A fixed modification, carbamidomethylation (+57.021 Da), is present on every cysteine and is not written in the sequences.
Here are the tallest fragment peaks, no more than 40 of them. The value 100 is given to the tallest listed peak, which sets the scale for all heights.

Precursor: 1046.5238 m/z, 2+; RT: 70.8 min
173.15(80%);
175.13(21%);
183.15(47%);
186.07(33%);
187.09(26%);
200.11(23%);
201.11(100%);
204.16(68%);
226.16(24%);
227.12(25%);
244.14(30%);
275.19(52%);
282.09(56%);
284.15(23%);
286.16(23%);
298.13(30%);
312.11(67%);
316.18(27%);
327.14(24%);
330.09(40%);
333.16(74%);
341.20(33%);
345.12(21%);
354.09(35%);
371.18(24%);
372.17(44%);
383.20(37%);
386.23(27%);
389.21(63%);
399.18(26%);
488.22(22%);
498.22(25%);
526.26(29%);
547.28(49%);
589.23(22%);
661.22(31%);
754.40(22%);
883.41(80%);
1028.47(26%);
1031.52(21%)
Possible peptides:
1. VTVTDKQCEPMTITVNAGK (90%)
Formula: C87H150N24O31S2; Calculated monoisotopic mass: 2091.0340 Da; Precursor mass error: -0.5 ppm; Intensity explained: 46%; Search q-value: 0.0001; Protein: Iron uptake system component EfeO (efeO, Q8XAS6); Protein positions: 34-52; Species: Escherichia coli; Stretches of unproven order: V1-T2, V3-Q7, C8-E9, P10-I13, G18-K19
Labelled peaks: 173.15 -> a2, 183.15 -> b2-H2O, 186.07 -> y2-H2O, 201.11 -> b2, 204.16 -> y2, 275.19 -> y3, 282.09 -> b3-H2O, 371.18 -> y4-H2O, 383.20 -> b4-H2O, 389.21 -> y4, 488.22 -> y5, 498.22 -> b5-H2O, 589.23 -> y6, 661.22 -> y12 2+, 754.40 -> b7-H2O, 1031.52 -> y10

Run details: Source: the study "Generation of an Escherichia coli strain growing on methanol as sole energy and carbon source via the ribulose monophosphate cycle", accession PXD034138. Sample organism: Escherichia coli. The sample: material: cells. enzyme=trypsin. Instrument: Orbitrap Fusion Lumos. Fragment m/z values are accurate only to about 0.5.